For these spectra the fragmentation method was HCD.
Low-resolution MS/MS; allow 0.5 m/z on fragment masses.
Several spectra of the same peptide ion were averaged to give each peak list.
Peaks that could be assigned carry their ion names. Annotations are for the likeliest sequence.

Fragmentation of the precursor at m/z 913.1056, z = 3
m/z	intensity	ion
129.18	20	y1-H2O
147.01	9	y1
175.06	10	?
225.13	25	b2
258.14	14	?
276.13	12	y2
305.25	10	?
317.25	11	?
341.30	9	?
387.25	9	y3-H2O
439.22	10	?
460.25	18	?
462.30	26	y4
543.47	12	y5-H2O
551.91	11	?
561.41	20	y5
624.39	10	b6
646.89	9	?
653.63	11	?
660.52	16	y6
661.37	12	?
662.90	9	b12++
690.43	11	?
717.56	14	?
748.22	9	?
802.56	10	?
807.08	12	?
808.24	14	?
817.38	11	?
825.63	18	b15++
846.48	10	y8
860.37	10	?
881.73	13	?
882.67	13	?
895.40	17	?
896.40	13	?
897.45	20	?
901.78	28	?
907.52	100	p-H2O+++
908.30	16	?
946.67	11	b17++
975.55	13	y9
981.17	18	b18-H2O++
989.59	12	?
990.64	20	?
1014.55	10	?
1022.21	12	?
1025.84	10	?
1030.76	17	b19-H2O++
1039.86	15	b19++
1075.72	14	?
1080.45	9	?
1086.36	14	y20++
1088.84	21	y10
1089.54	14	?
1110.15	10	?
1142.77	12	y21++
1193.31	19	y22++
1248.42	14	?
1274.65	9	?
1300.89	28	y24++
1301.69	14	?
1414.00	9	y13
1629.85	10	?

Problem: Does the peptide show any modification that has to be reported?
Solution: Modifications to report: none.

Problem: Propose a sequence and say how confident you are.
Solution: HSQTLGNGDREEPNNIESVVVGEEK
Reliability: secure

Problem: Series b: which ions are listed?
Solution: b2, b6, b12, b15, b17 and b19.